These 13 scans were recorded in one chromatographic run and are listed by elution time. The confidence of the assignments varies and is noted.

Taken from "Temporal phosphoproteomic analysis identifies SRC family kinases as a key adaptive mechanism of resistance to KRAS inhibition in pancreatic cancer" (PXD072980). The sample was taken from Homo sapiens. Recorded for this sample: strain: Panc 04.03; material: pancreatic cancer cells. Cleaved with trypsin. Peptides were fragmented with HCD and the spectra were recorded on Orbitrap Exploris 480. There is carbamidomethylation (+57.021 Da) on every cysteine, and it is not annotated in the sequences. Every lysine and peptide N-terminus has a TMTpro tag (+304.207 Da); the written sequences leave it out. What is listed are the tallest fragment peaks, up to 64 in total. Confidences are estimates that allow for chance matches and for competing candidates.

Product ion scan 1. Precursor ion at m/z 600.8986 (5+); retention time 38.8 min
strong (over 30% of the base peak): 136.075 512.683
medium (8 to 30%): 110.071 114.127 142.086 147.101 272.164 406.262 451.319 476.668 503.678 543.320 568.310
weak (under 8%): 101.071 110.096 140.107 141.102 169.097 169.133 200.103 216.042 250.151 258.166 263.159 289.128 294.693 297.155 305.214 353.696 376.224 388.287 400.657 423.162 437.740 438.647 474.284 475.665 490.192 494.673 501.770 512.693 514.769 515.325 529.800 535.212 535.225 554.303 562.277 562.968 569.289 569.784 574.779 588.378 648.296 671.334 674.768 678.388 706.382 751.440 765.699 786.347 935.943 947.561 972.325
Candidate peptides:
  THYPAQQGEY[+79.9663]QTHQPVYHK (prob. 0.95)
Mass error: -0.3 ppm; From protein: BAG family molecular chaperone regulator 3 (BAG3, O95817)
Assigned peaks: 101.071 [imm(Q)], 110.071 [imm(H)], 136.075 [imm(Y)], 216.042 [imm(Y(ph))], 263.159 [b2-H2O 2+], 272.164 [b2 2+], 294.693 [y2 2+], 297.155 [internal-PAQ], 305.214 [cleaved tag], 353.696 [b3 2+], 376.224 [y3 2+], 406.262 [b1], 437.740 [b5 2+], 451.319 [y1], 474.284 [y5 2+], 501.770 [b6 2+], 515.325 [a2], 529.800 [y6-NH3 2+], 543.320 [b2], 562.277 [y10 3+], 588.378 [y2], 678.388 [a3], 706.382 [b3], 751.440 [y3], 765.699 [y16 3+], 935.943 [y12 2+], 947.561 [y5]

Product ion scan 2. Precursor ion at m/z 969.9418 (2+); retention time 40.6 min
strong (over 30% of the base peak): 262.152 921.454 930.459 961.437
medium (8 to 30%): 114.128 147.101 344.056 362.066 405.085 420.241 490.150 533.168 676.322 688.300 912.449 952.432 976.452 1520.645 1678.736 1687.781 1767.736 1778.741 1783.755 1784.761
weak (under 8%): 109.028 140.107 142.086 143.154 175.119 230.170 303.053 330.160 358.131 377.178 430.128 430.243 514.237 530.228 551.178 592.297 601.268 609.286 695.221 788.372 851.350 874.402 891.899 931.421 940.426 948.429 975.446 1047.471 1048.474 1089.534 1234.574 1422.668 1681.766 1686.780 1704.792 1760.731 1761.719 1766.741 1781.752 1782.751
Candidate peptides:
  DY[+79.9663]STLTSVSSHDSR (prob. 0.98)
Mass error: -0.1 ppm; From protein: Integrin beta-4 (ITGB4, P16144)
Assigned peaks: 175.119 [y1], 262.152 [y2], 377.178 [y3], 420.241 [b1], 514.237 [y4], 601.268 [y5], 688.300 [y6], 851.350 [b4], 874.402 [y8], 961.437 [precursor-NH3 2+], 975.446 [y9], 976.452 [y9 isotope], 1047.471 [b6-H2O], 1048.474 [b6-H2O isotope]

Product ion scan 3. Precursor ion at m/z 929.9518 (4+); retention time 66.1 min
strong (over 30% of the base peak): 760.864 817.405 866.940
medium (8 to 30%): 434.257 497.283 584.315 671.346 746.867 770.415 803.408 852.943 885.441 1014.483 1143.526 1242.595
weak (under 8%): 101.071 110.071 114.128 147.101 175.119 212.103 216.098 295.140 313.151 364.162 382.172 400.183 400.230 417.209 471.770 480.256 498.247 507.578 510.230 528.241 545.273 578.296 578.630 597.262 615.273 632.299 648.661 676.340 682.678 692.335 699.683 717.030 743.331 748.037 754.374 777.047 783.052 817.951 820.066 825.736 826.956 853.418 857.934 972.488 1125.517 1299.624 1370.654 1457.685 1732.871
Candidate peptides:
  EPGRPTPTY[+79.9663]HLVPNTSQSQVEEDVSSPPQR (prob. 0.95)
Mass error: -0.6 ppm; From protein: Y+L amino acid transporter 2 (SLC7A6, Q92536)
Assigned peaks: 101.071 [imm(Q)], 110.071 [imm(H)], 175.119 [y1], 212.103 [internal-PN], 216.098 [internal-NT], 295.140 [internal-PNT-H2O], 313.151 [internal-PNT], 400.183 [internal-PNTS], 400.230 [y3], 434.257 [b1], 471.770 [b6 2+], 480.256 [y4-NH3], 497.283 [y4], 507.578 [b10 3+], 528.241 [internal-PNTSQ], 545.273 [b11 3+], 578.296 [b12 3+], 578.630 [b12 3+ isotope], 584.315 [y5], 615.273 [internal-PNTSQS], 648.661 [b14 3+], 671.346 [y6], 692.335 [b9 2+], 760.864 [b10 2+], 770.415 [y7], 783.052 [b18 3+], 817.405 [b11 2+], 825.736 [b19 3+], 857.934 [b12-H2O 2+], 866.940 [b12 2+], 885.441 [y8], 972.488 [b14 2+], 1014.483 [y9], 1125.517 [y10-H2O], 1143.526 [y10], 1242.595 [y11], 1370.654 [y12], 1457.685 [y13], 1732.871 [b12]

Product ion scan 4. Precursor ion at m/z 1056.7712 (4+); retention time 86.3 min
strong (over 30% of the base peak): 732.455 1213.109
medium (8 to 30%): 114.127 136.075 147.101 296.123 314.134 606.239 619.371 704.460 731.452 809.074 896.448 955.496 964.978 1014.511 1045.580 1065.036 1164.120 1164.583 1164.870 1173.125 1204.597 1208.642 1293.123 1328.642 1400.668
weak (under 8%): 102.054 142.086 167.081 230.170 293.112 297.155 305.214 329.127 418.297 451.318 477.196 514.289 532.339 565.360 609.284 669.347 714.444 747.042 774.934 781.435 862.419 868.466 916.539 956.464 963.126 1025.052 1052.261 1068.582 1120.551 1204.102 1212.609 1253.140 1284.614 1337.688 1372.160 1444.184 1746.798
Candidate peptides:
  LNSLPSEYESGSACPAQTVHY[+79.9663]RPINLSSSENK (prob. 0.99)
Mass error: +1.5 ppm; From protein: Pleckstrin homology domain-containing family A member 5 (PLEKHA5, Q9HAU0)
Assigned peaks: 102.054 [imm(E)], 136.075 [imm(Y)], 293.112 [internal-EY], 296.123 [internal-PSE-H2O], 297.155 [internal-PAQ], 305.214 [cleaved tag], 314.134 [internal-PSE], 329.127 [internal-ACP], 418.297 [b1], 451.318 [y1], 477.196 [internal-PSEY], 532.339 [b2], 565.360 [y2], 606.239 [internal-PSEYE], 619.371 [b3], 704.460 [a4], 714.444 [b4-H2O], 732.455 [b4], 774.934 [y11 2+], 781.435 [y4], 809.074 [y18 3+], 862.419 [y19 3+], 868.466 [y5], 896.448 [y12 2+], 916.539 [b6], 955.496 [y6], 956.464 [y13-NH3 2+], 963.126 [y23 3+], 964.978 [y13 2+], 1014.511 [y14 2+], 1045.580 [b7], 1052.261 [precursor-H2O 4+], 1065.036 [y15 2+], 1068.582 [y7], 1120.551 [y16-NH3 2+], 1164.583 [y17 2+], 1164.870 [y28 3+], 1204.102 [y18-H2O 2+], 1204.597 [y18-NH3 2+], 1208.642 [b8], 1213.109 [y18 2+], 1284.614 [y19-NH3 2+], 1293.123 [y19 2+], 1328.642 [y20 2+], 1337.688 [b9], 1372.160 [y21 2+], 1400.668 [y22 2+], 1444.184 [y23 2+], 1746.798 [y28 2+]

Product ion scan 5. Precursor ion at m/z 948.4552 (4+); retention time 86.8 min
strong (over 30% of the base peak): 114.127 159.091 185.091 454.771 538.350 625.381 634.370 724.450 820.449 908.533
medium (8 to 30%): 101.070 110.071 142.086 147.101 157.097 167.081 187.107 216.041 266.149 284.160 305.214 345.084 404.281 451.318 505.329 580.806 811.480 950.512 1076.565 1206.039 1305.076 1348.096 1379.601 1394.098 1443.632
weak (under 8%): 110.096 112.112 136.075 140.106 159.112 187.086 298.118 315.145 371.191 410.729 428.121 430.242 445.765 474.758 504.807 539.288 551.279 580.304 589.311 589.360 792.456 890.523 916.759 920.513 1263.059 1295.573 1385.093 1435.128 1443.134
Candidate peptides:
  VTEWQQTY[+79.9663]TYDSGIHSGANTCVPSVSSK (prob. 0.40)
  VTEWQQTYTY[+79.9663]DSGIHSGANTCVPSVSSK (prob. 0.25)
  VTEWQQT[+79.9663]YTYDSGIHSGANTCVPSVSSK (prob. 0.05)
  VTEWQQTYT[+79.9663]YDSGIHSGANTCVPSVSSK (prob. 0.05)
Too few site-determining ions to place the modification firmly.
Assigned peaks, taking the likeliest candidate: 101.070 [imm(Q)], 110.071 [imm(H)], 136.075 [imm(Y)], 157.097 [internal-PS-CO], 159.091 [imm(W)], 159.112 [internal-SV-CO], 167.081 [internal-PS-H2O], 185.091 [internal-PS], 187.107 [internal-SV], 216.041 [imm(Y(ph))], 266.149 [internal-VPS-H2O], 284.160 [internal-VPS], 305.214 [cleaved tag], 315.145 [internal-WQ], 345.084 [internal-TY[+79.9663]], 371.191 [internal-PSVS], 404.281 [b1], 445.765 [y6-H2O 2+], 451.318 [y1], 454.771 [y6 2+], 505.329 [b2], 538.350 [y2], 625.381 [y3], 634.370 [b3], 724.450 [y4], 792.456 [a4], 811.480 [y5], 820.449 [b4], 890.523 [y6-H2O], 908.533 [y6], 1076.565 [b6]

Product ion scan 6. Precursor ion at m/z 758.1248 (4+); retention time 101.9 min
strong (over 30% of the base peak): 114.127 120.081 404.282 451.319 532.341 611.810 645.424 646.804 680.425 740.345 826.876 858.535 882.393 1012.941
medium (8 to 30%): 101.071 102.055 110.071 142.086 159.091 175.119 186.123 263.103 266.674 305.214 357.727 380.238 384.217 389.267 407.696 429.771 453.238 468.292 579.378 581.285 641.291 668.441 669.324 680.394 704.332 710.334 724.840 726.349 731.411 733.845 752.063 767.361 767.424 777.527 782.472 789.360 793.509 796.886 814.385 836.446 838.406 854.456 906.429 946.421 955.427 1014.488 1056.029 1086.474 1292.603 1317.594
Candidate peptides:
  VQLNVFDEQGEEDSY[+79.9663]DLKGR (prob. 0.99)
Mass error: +0.8 ppm; From protein: Protein diaphanous homolog 1 (DIAPH1, O60610)
Assigned peaks: 101.071 [imm(Q)], 102.055 [imm(E)], 120.081 [imm(F)], 175.119 [y1], 263.103 [internal-FD], 305.214 [cleaved tag], 389.267 [y4 2+], 404.282 [b1], 532.341 [b2], 611.810 [y7 2+], 645.424 [b3], 669.324 [y8 2+], 724.840 [y9-H2O 2+], 733.845 [y9 2+], 777.527 [y4], 789.360 [y10-H2O 2+], 826.876 [y11 2+], 858.535 [b5], 882.393 [y12-NH3 2+], 946.421 [y13-H2O 2+], 955.427 [y13 2+], 1012.941 [y14 2+], 1086.474 [y15 2+]

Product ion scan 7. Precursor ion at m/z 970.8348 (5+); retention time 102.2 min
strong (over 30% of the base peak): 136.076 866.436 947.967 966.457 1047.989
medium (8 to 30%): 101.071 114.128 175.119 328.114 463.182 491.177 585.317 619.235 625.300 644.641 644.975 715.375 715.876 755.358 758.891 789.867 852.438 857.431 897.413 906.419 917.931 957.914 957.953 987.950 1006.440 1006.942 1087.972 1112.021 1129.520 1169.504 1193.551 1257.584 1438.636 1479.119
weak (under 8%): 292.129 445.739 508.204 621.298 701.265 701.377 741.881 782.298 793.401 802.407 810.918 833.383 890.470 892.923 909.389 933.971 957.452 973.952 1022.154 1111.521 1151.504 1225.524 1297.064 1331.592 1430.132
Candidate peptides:
  RVPEYYGPYSSQY[+79.9663]PDDYQYYPPGVRPESICSMPAYDR (prob. 0.50)
  RVPEYYGPYSSQYPDDY[+79.9663]QYYPPGVRPESICSMPAYDR (prob. 0.15)
  RVPEYYGPYSSQYPDDYQYYPPGVRPESICSMPAY[+79.9663]DR (prob. 0.05)
  RVPEY[+79.9663]YGPYSSQYPDDYQYYPPGVRPESICSMPAYDR (prob. 0.05)
Too few site-determining ions to place the modification firmly.
Assigned peaks, taking the likeliest candidate: 101.071 [imm(Q)], 136.076 [imm(Y)], 175.119 [y1], 292.129 [internal-YQ], 328.114 [internal-PDD], 491.177 [internal-PDDY], 585.317 [b7 2+], 619.235 [internal-PDDYQ], 621.298 [y5], 644.641 [y17 3+], 644.975 [y17 3+ isotope], 715.375 [b9 2+], 715.876 [b9 2+ isotope], 758.891 [b10 2+], 782.298 [internal-PDDYQY], 793.401 [b11-H2O 2+], 802.407 [b11 2+], 857.431 [b12-H2O 2+], 866.436 [b12 2+], 917.931 [y16 2+], 957.452 [y17-H2O 2+], 957.953 [y17-NH3 2+], 966.457 [y17 2+], 987.950 [b13 2+], 1047.989 [y18 2+], 1129.520 [y19 2+], 1151.504 [b16 2+], 1193.551 [y20 2+], 1297.064 [b18 2+], 1430.132 [y24-NH3 2+], 1438.636 [y24 2+]

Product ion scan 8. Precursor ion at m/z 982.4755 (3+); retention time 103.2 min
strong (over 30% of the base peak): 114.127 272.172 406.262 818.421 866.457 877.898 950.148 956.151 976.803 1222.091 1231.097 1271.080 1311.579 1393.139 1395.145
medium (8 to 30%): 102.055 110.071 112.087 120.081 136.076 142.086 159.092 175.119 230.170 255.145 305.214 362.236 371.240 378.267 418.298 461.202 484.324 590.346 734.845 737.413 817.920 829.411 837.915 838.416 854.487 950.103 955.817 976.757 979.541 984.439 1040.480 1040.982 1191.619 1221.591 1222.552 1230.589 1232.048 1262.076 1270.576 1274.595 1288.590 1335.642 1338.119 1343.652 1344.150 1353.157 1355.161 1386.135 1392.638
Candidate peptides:
  TPSFELPDASERPPTY[+79.9663]CELVPR (prob. 0.98)
Mass error: +1.5 ppm; From protein: SH2 domain-containing protein 3A (SH2D3A, Q9BRG2)
Assigned peaks: 102.055 [imm(E)], 112.087 [imm(R-NH3)], 120.081 [imm(F)], 136.076 [imm(Y)], 175.119 [y1], 255.145 [y2-NH3], 272.172 [y2], 305.214 [cleaved tag], 371.240 [y3], 378.267 [a1], 406.262 [b1], 461.202 [internal-PSFE], 484.324 [y4], 590.346 [b3], 737.413 [b4], 817.920 [b12 2+], 818.421 [b12 2+ isotope], 866.457 [b5], 877.898 [y14 2+], 976.803 [precursor-NH3 3+], 979.541 [b6], 1040.480 [y17 2+], 1040.982 [y17 2+ isotope], 1191.619 [b8], 1222.552 [b18-H2O 2+], 1262.076 [y21-NH3 2+], 1270.576 [y21 2+], 1311.579 [y10]

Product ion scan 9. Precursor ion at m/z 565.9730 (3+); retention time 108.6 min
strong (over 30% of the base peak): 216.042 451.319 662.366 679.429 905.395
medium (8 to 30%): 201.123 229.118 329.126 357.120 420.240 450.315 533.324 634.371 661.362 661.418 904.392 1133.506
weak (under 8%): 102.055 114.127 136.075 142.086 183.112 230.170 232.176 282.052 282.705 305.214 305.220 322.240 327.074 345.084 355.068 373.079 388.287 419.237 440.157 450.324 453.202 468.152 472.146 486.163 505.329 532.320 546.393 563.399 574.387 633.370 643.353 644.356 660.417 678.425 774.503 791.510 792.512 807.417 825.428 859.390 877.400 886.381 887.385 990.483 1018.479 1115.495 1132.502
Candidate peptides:
  Y[+79.9663]PCVLDLK (prob. 0.99)
Mass error: +0.5 ppm; From protein: Inositol hexakisphosphate kinase 1 (IP6K1, Q92551)
Assigned peaks: 136.075 [imm(Y)], 216.042 [imm(Y(ph))], 282.705 [y2 2+], 305.214 [cleaved tag], 451.319 [y1], 546.393 [y2-H2O], 661.418 [y3-H2O], 679.429 [y3], 774.503 [y4-H2O], 792.512 [y4], 886.381 [b4-H2O], 904.392 [b4], 1132.502 [b6]

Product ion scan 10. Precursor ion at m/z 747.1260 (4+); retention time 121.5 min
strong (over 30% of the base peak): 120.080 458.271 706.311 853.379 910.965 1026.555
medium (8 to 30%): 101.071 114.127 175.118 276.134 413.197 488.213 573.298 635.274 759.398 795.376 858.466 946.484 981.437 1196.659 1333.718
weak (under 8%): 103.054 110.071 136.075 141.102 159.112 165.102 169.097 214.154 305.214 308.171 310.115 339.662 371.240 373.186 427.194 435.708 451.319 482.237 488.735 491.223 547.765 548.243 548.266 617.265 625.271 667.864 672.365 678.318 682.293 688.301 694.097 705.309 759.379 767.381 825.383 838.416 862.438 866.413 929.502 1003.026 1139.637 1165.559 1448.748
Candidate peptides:
  Y[+79.9663]SAFQLAPFQDHGLPAVSVDSPVR (prob. 0.99)
Mass error: -0.3 ppm; From protein: USP6 N-terminal-like protein (USP6NL, Q92738)
Assigned peaks: 101.071 [imm(Q)], 110.071 [imm(H)], 120.080 [imm(F)], 136.075 [imm(Y)], 141.102 [internal-AP-CO], 169.097 [internal-AP], 175.118 [y1], 276.134 [internal-FQ], 305.214 [cleaved tag], 308.171 [internal-HGL], 310.115 [internal-DHG], 371.240 [y3], 373.186 [internal-PFQ], 458.271 [y4], 488.213 [internal-PFQD], 548.243 [b1], 573.298 [y5], 617.265 [b2-H2O], 625.271 [internal-PFQDH], 635.274 [b2], 672.365 [y6], 678.318 [a3], 682.293 [internal-PFQDHG], 688.301 [b3-H2O], 706.311 [b3], 759.398 [y7], 825.383 [a4], 853.379 [b4], 858.466 [y8], 862.438 [y16 2+], 910.965 [y17 2+], 929.502 [y9], 946.484 [y18 2+], 981.437 [b5], 1003.026 [y19 2+], 1026.555 [y10], 1139.637 [y11], 1165.559 [b7], 1196.659 [y12], 1333.718 [y13], 1448.748 [y14]

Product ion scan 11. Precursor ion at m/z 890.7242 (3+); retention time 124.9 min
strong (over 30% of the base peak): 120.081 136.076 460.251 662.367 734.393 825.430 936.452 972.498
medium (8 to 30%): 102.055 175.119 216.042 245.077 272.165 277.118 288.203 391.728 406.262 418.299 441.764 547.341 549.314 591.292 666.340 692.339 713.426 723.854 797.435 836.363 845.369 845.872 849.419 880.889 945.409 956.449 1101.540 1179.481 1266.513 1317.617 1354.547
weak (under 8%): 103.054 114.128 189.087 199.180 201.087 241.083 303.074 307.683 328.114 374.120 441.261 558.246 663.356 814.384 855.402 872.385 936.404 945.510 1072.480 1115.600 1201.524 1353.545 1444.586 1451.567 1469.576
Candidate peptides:
  LEDYFETDSSY[+79.9663]SDANNFIR (prob. 0.99)
Mass error: +0.5 ppm; From protein: Tyrosine-protein kinase FRK (FRK, P42685)
Assigned peaks: 102.055 [imm(E)], 120.081 [imm(F)], 136.076 [imm(Y)], 175.119 [y1], 216.042 [imm(Y(ph))], 245.077 [internal-ED], 277.118 [internal-FE], 288.203 [y2], 418.299 [b1], 547.341 [b2], 549.314 [y4], 662.367 [b3], 663.356 [y5], 734.393 [y6], 797.435 [a4], 825.430 [b4], 849.419 [y7], 936.452 [y8], 972.498 [b5], 1101.540 [b6], 1179.481 [y9], 1266.513 [y10], 1317.617 [b8], 1353.545 [y11], 1354.547 [y11 isotope]

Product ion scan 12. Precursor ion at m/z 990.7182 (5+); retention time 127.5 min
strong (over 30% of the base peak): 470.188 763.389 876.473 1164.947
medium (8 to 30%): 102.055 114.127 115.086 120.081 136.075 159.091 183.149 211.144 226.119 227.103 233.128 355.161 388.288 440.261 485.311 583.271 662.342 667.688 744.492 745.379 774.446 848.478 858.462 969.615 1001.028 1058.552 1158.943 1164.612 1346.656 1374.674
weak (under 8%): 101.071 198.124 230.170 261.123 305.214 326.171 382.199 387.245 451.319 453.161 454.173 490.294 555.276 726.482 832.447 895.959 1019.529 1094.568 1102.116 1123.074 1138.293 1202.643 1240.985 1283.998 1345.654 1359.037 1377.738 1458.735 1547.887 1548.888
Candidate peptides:
  NAGDTLPQEDLPLTKPEMFENPLY[+79.9663]GSLSSFPKPAPR (prob. 0.90)
Mass error: +0.0 ppm; From protein: Phosphatidylinositol 3,4,5-trisphosphate 5-phosphatase 1 (INPP5D, Q92835)
Assigned peaks: 101.071 [imm(Q)], 102.055 [imm(E)], 120.081 [imm(F)], 136.075 [imm(Y)], 183.149 [internal-LP-CO], 198.124 [internal-PQ-CO], 211.144 [internal-LP], 226.119 [internal-PQ], 227.103 [internal-PE], 305.214 [cleaved tag], 326.171 [internal-DLP], 355.161 [internal-PQE], 440.261 [y4], 454.173 [internal-PLY[+79.9663]], 470.188 [internal-PQED], 485.311 [y6 2+], 490.294 [b2], 583.271 [internal-PQEDL], 662.342 [b4], 667.688 [y15 3+], 744.492 [internal-PLTK], 745.379 [b5-H2O], 763.389 [b5], 774.446 [y12 2+], 848.478 [a6], 858.462 [b6-H2O], 876.473 [b6], 895.959 [y13 2+], 969.615 [y6], 1001.028 [y15 2+], 1094.568 [y23 3+], 1164.612 [y25 3+], 1164.947 [y25 3+ isotope], 1345.654 [b10], 1346.656 [b10 isotope], 1374.674 [y21 2+], 1458.735 [b11], 1547.887 [y12], 1548.888 [y12 isotope]

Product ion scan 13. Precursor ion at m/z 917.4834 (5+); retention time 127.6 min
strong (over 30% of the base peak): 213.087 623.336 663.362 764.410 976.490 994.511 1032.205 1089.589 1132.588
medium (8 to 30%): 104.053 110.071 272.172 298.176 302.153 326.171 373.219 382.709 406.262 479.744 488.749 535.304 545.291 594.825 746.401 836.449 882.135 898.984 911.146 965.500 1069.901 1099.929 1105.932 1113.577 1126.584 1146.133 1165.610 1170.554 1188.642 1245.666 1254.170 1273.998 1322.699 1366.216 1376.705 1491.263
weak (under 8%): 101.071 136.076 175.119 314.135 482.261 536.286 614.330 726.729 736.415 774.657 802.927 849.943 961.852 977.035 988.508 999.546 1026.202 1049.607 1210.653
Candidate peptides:
  TEQTPDLVGMLLSYSHSELPQRPPKPAIY[+79.9663]SSVTPR (prob. 0.99)
Mass error: +0.3 ppm; From protein: Rho guanine nucleotide exchange factor 5 (ARHGEF5, Q12774)
Assigned peaks: 101.071 [imm(Q)], 104.053 [imm(M)], 110.071 [imm(H)], 136.076 [imm(Y)], 175.119 [y1], 213.087 [internal-PD], 272.172 [y2], 298.176 [internal-VTP], 302.153 [internal-GML], 314.135 [internal-TPD], 326.171 [internal-PDL], 373.219 [y3], 406.262 [b1], 482.261 [internal-PDLVG], 535.304 [b2], 663.362 [b3], 726.729 [y16 3+], 736.415 [a4], 746.401 [b4-H2O], 764.410 [b4], 836.449 [y19 3+], 882.135 [y20 3+], 898.984 [y13 2+], 911.146 [y21 3+], 965.500 [y22 3+], 976.490 [b6], 977.035 [y14 2+], 994.511 [b24 3+], 1032.205 [y24 3+], 1069.901 [y25 3+], 1113.577 [y26 3+], 1132.588 [y27 3+], 1146.133 [y17 2+], 1165.610 [y28 3+], 1170.554 [y10], 1188.642 [b8], 1210.653 [y18 2+], 1245.666 [b9], 1254.170 [y19 2+], 1273.998 [y31 3+], 1322.699 [y20 2+], 1366.216 [y21 2+], 1376.705 [b10], 1491.263 [b24 2+]